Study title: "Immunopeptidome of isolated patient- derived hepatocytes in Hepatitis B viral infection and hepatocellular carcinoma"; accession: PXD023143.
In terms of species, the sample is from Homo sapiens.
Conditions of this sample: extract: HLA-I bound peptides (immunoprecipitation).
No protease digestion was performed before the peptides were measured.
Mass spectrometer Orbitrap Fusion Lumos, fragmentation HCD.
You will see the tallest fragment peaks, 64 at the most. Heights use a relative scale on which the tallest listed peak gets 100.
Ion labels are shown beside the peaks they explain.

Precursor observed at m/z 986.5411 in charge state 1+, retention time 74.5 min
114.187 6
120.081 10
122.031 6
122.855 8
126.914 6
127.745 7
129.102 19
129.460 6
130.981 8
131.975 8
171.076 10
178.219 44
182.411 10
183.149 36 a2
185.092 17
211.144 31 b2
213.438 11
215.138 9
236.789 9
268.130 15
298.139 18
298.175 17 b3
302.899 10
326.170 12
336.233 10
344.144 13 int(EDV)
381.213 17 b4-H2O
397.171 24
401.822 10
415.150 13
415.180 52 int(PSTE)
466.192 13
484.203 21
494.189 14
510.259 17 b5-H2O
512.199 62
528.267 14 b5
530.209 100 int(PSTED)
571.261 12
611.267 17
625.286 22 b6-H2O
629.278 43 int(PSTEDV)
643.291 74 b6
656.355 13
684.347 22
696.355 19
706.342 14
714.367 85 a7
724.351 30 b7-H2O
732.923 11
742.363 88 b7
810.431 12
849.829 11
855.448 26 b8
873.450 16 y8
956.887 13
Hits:
1. LPSTEDVIL (moderate)
2. ELDGIDVLL (very low)
Another sequence also explains some of the peaks.